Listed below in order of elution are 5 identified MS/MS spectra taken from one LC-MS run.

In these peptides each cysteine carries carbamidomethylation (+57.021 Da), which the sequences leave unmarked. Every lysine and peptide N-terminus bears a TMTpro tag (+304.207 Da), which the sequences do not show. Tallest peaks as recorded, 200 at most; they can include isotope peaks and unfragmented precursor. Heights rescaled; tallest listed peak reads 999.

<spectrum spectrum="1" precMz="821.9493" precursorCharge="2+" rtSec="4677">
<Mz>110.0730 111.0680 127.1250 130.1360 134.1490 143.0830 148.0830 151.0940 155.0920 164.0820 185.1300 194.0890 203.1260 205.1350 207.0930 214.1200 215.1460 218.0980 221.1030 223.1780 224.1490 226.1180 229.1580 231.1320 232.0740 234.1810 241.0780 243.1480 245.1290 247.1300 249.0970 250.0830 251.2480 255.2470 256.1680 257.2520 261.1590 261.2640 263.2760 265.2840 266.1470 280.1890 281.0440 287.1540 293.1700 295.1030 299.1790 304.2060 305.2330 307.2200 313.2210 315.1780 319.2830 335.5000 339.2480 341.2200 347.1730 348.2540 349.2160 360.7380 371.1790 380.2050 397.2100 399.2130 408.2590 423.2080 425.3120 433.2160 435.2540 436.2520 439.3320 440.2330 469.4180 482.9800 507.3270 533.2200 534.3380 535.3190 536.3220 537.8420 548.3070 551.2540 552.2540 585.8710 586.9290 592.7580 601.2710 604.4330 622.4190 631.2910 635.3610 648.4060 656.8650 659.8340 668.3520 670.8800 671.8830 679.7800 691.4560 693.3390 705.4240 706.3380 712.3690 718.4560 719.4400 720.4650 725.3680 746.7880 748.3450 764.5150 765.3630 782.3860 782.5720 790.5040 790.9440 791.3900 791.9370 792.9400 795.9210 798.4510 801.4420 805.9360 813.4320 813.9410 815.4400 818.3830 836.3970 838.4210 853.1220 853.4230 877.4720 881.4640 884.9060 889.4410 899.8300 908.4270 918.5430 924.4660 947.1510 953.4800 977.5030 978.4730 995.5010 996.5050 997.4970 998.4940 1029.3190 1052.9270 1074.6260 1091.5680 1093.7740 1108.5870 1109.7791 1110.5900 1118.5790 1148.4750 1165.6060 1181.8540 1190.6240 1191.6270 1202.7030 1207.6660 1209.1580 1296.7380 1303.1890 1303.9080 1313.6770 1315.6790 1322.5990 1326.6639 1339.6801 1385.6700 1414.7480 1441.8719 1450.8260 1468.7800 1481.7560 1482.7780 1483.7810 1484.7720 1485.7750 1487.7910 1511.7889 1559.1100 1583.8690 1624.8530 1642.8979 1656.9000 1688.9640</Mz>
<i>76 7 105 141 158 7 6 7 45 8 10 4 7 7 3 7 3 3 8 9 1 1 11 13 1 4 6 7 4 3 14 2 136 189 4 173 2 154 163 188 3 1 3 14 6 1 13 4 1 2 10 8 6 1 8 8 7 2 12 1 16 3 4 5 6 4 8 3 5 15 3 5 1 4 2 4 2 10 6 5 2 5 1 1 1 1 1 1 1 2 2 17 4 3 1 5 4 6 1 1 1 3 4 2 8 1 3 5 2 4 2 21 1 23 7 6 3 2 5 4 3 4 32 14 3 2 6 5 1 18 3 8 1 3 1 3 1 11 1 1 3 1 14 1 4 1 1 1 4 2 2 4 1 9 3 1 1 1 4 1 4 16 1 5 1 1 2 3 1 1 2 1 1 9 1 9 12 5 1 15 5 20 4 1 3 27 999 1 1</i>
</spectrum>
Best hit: MVLAAAGGVEHQR (confidence 0.90)
Modified residues: only the fixed ones | Explained intensity: 50% | Residues the ladder does not order: none
Assigned peaks:
1642.8979 → parent
134.1490 → reporter
130.1360 → reporter
127.1250 → reporter
110.0730 → imm. H
813.4320 → parent-NH3^2
782.3860 → y7
853.4230 → y8
648.4060 → b3
1207.6660 → y12
436.2520 → b1
995.5010 → y10
813.9410 → parent-NH3^2 isotope
924.4660 → y9
535.3190 → b2
1468.7800 → b12
719.4400 → b4
836.3970 → y8-NH3
536.3220 → b2 isotope
408.2590 → a1
440.2330 → y3
670.8800 → b11^2
1190.6240 → y12-NH3
1108.5870 → y11
1074.6260 → b9
423.2080 → y3-NH3
977.5030 → y10-H2O
725.3680 → y6
507.3270 → a2
1091.5680 → y11-NH3
765.3630 → y7-NH3
1191.6270 → y12-NH3 isotope
996.5050 → y10 isotope
918.5430 → b7
668.3520 → y5
978.4730 → y10-NH3

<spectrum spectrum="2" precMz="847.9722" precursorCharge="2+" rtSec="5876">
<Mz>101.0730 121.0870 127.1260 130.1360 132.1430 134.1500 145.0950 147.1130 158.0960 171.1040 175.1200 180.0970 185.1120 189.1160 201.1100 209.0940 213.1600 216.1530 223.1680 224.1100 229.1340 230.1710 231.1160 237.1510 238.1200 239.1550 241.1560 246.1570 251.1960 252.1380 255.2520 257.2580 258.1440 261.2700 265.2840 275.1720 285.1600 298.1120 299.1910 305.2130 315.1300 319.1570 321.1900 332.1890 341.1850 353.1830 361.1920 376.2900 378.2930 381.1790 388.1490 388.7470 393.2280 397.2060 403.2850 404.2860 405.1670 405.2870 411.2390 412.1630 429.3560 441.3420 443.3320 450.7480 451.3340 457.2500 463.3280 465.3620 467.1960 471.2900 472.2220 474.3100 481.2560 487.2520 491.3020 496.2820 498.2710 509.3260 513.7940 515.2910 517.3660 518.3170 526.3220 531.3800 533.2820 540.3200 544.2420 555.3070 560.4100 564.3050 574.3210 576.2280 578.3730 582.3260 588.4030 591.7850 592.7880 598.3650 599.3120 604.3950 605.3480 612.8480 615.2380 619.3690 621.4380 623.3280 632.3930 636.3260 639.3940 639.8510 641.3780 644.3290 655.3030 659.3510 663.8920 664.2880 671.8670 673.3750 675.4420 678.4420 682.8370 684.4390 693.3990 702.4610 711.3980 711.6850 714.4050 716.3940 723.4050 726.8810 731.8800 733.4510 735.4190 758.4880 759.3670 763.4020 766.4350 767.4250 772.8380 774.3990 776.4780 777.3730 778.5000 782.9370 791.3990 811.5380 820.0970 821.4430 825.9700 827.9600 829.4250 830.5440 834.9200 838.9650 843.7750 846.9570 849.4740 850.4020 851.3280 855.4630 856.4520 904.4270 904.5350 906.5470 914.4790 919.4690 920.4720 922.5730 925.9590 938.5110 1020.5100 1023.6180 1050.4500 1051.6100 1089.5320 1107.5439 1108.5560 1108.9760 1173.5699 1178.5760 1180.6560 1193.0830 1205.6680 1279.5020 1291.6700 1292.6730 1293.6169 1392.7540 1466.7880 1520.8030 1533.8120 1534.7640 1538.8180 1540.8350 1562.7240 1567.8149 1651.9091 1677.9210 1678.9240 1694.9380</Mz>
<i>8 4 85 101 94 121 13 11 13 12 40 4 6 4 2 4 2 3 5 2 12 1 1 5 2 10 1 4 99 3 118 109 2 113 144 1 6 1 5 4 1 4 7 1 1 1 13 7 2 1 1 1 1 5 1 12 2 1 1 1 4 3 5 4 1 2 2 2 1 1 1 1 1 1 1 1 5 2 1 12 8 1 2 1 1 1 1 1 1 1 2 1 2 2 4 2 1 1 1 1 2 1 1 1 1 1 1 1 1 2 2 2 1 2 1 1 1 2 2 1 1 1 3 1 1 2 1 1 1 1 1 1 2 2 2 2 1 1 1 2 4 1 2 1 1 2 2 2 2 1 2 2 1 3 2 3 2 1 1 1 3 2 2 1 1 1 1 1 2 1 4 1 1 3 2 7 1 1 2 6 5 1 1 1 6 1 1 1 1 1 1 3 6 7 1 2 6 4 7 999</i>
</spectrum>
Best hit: VLASTQFEPTAAR (confidence 0.90)
Modified residues: only the fixed ones | Explained intensity: 62% | Residues the ladder does not order: P9-A11
Assigned peaks:
1694.9380 → parent
134.1500 → reporter
130.1360 → reporter
132.1430 → reporter
127.1260 → reporter
175.1200 → y1
404.2860 → b1
515.2910 → y5
229.1340 → y2-NH3
517.3660 → b2
376.2900 → a1
1107.5439 → y10
1178.5760 → y11
1291.6700 → y12
498.2710 → y5-NH3
1180.6560 → b8
1020.5100 → y9
588.4030 → b3
305.2130 → whole tag
776.4780 → b5
246.1570 → y2
838.9650 → parent-H2O^2
1051.6100 → b7
904.5350 → b6
644.3290 → y6
675.4420 → b4
758.4880 → b5-H2O
1089.5320 → y10-H2O
560.4100 → a3
1520.8030 → b12
791.3990 → y7
1292.6730 → y12 isotope
919.4690 → y8
1023.6180 → a7
1108.5560 → y10 isotope
920.4720 → y8 isotope
405.2870 → b1 isotope

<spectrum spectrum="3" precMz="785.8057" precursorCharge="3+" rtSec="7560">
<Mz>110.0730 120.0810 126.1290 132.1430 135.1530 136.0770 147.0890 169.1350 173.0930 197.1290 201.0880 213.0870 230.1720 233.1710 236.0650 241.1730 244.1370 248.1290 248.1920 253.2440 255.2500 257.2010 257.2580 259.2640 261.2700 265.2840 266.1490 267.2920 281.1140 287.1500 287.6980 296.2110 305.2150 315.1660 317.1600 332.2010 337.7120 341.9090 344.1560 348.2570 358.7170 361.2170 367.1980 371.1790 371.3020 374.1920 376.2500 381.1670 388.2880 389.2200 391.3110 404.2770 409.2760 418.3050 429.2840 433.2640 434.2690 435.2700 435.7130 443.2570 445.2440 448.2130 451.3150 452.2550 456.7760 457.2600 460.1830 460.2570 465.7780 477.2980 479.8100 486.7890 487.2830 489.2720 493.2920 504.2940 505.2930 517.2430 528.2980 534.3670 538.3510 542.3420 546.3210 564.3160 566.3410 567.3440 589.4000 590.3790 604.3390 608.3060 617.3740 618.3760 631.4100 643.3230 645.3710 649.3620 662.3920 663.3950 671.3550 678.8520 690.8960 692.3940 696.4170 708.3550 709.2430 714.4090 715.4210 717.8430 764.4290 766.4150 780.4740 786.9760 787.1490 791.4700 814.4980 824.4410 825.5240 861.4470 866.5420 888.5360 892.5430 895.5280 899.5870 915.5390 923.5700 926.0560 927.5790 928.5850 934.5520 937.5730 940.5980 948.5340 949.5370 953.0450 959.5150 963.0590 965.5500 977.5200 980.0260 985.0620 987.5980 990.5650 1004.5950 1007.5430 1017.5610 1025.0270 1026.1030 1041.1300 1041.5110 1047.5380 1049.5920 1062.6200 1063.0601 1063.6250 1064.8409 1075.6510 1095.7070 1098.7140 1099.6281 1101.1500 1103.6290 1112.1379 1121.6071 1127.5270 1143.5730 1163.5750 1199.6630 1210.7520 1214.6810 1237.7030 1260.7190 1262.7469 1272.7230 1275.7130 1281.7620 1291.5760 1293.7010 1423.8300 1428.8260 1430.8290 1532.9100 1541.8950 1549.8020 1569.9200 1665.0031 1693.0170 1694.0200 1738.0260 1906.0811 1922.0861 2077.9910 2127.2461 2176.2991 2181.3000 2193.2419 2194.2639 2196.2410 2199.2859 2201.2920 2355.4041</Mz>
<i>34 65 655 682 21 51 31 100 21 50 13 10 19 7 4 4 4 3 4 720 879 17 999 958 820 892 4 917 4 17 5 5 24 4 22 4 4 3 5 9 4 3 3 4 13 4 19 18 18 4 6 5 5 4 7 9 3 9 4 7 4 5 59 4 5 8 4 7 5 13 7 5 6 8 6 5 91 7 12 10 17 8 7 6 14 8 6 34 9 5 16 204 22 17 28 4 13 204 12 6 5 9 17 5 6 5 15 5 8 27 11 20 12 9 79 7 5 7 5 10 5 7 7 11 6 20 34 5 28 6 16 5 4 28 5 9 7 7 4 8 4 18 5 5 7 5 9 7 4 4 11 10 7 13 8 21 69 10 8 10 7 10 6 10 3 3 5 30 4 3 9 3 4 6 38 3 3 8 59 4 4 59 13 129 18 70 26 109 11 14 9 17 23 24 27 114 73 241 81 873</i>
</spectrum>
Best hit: AELPVIFADKPDK (confidence 0.90)
Modified residues: only the fixed ones | Explained intensity: 30% | Residues the ladder does not order: A8-D9
Assigned peaks:
2355.4041 → parent
132.1430 → reporter
126.1290 → reporter
618.3760 → b3
663.3950 → y3
1738.0260 → y10
505.2930 → b2
814.4980 → b5
1693.0170 → b10
1095.7070 → y4
120.0810 → imm. F
1428.8260 → y7
1541.8950 → y8
451.3150 → y1
1281.7620 → y6
590.3790 → a3
927.5790 → b6
953.0450 → b12^2
1694.0200 → b10 isotope
305.2150 → whole tag
135.1530 → reporter
926.0560 → y11^2
376.2500 → b1
990.5650 → y12^2
715.4210 → b4
566.3410 → y2
477.2980 → a2
1260.7190 → b9
348.2570 → a1
567.3440 → y2 isotope
899.5870 → a6
895.5280 → b11^2
487.2830 → b2-H2O
928.5850 → b6 isotope
332.2010 → y3^2

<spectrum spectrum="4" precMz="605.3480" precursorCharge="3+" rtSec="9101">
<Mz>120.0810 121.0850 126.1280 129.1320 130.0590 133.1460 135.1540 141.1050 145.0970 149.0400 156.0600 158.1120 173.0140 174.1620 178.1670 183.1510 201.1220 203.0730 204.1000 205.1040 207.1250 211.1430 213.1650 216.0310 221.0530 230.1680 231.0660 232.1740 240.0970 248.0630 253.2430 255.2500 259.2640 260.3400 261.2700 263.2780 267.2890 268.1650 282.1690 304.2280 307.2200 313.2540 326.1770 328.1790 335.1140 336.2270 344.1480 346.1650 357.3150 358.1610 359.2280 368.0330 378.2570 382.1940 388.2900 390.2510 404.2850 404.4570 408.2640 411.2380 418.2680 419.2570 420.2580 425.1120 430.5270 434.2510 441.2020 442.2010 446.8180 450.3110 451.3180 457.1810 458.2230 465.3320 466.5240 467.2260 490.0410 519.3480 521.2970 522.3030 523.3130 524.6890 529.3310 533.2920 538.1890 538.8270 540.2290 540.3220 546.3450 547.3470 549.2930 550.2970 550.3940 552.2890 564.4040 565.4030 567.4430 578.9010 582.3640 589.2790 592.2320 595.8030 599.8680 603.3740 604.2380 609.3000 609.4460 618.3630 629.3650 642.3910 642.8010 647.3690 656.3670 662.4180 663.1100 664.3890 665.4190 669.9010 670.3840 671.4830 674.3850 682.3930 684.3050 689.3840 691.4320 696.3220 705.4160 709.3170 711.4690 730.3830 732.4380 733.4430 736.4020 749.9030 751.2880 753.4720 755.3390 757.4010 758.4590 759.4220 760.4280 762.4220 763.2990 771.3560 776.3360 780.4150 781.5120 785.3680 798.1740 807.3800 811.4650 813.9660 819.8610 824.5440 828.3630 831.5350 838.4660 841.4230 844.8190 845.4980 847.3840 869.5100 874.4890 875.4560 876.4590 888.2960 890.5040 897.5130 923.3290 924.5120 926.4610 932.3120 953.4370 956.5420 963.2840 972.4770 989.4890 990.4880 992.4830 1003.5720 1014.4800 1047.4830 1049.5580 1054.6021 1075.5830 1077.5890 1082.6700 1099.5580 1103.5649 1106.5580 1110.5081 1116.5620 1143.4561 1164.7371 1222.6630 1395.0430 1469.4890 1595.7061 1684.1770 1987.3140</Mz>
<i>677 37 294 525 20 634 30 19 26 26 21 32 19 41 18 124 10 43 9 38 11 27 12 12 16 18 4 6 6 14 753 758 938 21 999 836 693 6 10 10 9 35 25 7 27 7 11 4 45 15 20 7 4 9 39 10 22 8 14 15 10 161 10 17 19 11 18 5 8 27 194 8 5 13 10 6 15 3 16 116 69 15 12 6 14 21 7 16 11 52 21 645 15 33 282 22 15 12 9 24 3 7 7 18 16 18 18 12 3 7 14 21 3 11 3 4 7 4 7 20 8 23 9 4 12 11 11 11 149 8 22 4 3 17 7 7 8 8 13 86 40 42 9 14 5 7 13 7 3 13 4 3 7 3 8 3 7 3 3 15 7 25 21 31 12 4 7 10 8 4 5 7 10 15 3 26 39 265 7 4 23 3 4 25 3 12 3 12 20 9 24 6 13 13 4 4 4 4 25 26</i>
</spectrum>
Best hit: NMPIDDLFLK (confidence 0.99)
Modified residues: only the fixed ones | Explained intensity: 36% | Residues the ladder does not order: P3-I4
Assigned peaks:
120.0810 → imm. F
550.2970 → b2
133.1460 → reporter
129.1320 → reporter
126.1280 → reporter
564.4040 → y2
990.4880 → b6
451.3180 → y1
419.2570 → b1
711.4690 → y3
522.3030 → a2
121.0850 → imm. F isotope
875.4560 → b5
135.1540 → reporter
972.4770 → b6-H2O
1054.6021 → y6
565.4030 → y2 isotope
1103.5649 → b7
876.4590 → b5 isotope
420.2580 → b1 isotope
689.3840 → y9-H2O^2
824.5440 → y4

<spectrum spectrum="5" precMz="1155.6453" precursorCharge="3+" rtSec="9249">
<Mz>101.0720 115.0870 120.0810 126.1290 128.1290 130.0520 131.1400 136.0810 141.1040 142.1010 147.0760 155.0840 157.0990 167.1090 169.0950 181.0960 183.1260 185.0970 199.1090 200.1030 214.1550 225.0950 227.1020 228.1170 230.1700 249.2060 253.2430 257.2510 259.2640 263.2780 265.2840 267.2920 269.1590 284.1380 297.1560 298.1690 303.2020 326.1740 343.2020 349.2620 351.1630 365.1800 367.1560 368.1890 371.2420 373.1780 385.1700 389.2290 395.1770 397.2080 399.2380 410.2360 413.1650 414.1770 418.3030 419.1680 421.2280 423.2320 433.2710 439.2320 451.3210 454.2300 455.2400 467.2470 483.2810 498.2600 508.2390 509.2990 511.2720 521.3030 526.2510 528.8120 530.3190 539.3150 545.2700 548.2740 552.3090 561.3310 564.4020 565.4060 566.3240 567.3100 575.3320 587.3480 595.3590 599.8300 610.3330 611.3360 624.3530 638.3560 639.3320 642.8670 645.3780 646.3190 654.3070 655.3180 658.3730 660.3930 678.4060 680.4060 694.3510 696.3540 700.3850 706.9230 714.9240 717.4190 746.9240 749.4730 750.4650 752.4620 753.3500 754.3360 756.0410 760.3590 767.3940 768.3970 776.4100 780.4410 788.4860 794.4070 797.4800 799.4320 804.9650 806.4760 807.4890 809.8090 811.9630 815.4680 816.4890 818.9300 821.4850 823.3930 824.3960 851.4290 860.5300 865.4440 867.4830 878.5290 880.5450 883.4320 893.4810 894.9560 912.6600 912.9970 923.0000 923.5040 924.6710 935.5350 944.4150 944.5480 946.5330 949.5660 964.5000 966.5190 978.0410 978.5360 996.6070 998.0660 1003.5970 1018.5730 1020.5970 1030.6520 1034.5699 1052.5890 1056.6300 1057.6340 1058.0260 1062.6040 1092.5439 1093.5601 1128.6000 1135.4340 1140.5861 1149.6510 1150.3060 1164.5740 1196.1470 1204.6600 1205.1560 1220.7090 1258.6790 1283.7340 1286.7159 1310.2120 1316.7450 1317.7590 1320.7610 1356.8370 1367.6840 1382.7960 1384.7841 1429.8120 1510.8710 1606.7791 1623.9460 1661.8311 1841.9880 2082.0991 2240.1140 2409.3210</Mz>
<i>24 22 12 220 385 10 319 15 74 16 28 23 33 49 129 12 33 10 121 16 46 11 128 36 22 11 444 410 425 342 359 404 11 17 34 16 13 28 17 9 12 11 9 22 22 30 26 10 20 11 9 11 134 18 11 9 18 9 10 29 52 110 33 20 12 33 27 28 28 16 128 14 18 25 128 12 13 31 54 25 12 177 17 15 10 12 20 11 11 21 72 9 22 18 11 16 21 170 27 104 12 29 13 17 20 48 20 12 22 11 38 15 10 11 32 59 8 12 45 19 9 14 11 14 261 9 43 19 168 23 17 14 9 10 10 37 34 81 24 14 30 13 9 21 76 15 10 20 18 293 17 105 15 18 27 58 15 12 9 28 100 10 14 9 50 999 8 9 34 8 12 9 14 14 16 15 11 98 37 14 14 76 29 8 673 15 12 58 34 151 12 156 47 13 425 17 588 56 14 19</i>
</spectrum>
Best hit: AGQVGVQLPEVQLPEGELPAQAAAGADLK (confidence 0.99)
Modified residues: only the fixed ones | Explained intensity: 55% | Residues the ladder does not order: A1-G2, P9-E10, P14-E17, P19-Q21, A26-D27
Assigned peaks:
1057.6340 → b8
1316.7450 → y11
1841.9880 → y16
1623.9460 → b13
128.1290 → reporter
131.1400 → reporter
944.5480 → b7
807.4890 → y5
126.1290 → reporter
567.3100 → internal-PEVQL
660.3930 → b4
816.4890 → b6
1429.8120 → y12
1382.7960 → b11
413.1650 → internal-PEGE
169.0950 → internal-PA
227.1020 → internal-PE
526.2510 → internal-PEGEL
199.1090 → internal-PE-CO
454.2300 → internal-PEVQ
949.5660 → y7
1020.5970 → y8
1204.6600 → y21^2
878.5290 → y6
1283.7340 → b10
978.5360 → y17^2 isotope
564.4020 → y2
451.3210 → y1
717.4190 → b5
1510.8710 → b12
1205.1560 → y21^2 isotope
297.1560 → internal-PAQ
561.3310 → b3
439.2320 → internal-PAQAA
978.0410 → y17^2
565.4060 → y2 isotope
101.0720 → imm. Q
750.4650 → y4
912.9970 → y16-NH3^2
200.1030 → internal-AQ
1317.7590 → y11 isotope
799.4320 → y14-H2O^2
1149.6510 → parent-H2O^3
700.3850 → b5-NH3
566.3240 → y9-NH3^2
410.2360 → internal-LPAQ
397.2080 → internal-LPEG
1196.1470 → y21-NH3^2
433.2710 → b2
860.5300 → y6-H2O

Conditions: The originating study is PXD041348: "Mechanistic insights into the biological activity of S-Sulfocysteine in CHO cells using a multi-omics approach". This sample is of Cricetulus griseus origin. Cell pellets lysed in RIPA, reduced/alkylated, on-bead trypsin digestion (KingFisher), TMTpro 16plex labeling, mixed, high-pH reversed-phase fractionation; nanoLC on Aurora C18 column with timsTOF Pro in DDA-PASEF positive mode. Recorded for this sample: run type: fraction series; strain: CHO-K1 GS; material: cells; extract: tryptic peptides, high pH reversed-phase fraction; fraction: fraction 3. For digestion, trypsin was used. Measurements were performed with timsTOF Pro as the instrument.